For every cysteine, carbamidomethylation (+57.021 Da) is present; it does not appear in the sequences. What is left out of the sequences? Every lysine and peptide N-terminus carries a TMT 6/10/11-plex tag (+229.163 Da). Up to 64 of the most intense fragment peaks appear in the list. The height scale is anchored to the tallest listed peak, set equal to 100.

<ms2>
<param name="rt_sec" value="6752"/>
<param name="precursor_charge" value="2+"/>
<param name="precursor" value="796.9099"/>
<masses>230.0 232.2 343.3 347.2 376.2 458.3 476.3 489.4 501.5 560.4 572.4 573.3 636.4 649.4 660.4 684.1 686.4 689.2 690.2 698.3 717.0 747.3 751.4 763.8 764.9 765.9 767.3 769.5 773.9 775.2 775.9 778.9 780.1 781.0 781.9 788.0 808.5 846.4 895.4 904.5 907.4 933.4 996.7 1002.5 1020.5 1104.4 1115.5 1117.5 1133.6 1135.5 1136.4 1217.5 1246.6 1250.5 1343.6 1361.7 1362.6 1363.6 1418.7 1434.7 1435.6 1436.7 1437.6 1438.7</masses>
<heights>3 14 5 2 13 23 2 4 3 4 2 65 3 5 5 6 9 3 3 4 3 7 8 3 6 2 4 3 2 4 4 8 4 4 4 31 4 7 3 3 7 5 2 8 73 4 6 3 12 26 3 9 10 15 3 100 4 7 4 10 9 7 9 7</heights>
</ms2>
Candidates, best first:
#1 LDDLCSSIIDGR: confident, 99%
PTMs: only the fixed ones
Formula: C63[13C]4H114N17[15N]O24S
Calculated mass: 1591.8079 Da
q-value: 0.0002
Organism: Homo sapiens
Measured neutral mass: 1591.805 Da
Stretches of unproven order: S7-I8
Fragment assignments:
m/z 232.2: y2
m/z 343.3: b1
m/z 347.2: y3
m/z 458.3: b2
m/z 573.3: y5 or b3
m/z 660.4: y6
m/z 686.4: b4
m/z 788.0: precursor-18^2+
m/z 846.4: b5
m/z 907.4: y8
m/z 933.4: b6
m/z 1020.5: y9
m/z 1115.5: b8-18
m/z 1117.5: y10-18
m/z 1133.6: b8
m/z 1135.5: y10
m/z 1136.4: y10 iso1
m/z 1246.6: b9
m/z 1250.5: y11
m/z 1343.6: b10-18
m/z 1361.7: b10
m/z 1362.6: b10 iso1
m/z 1418.7: b11

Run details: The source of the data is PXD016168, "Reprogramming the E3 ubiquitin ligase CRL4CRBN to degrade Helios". The sample is from Homo sapiens. Sample conditions: run type: fraction series; strain: Jurkat; material: cells; health: T-cell acute lymphoblastic leukemia cell line; time: 4 hours; tmt channels: vehicle (DMSO) x3, ALV1 1 µM, ALV2 1 µM; fraction: 4. Proteolysis: trypsin. Recorded with CID fragmentation (instrument: Orbitrap Fusion Lumos). The fragment scans are low resolution (about ±0.5 m/z).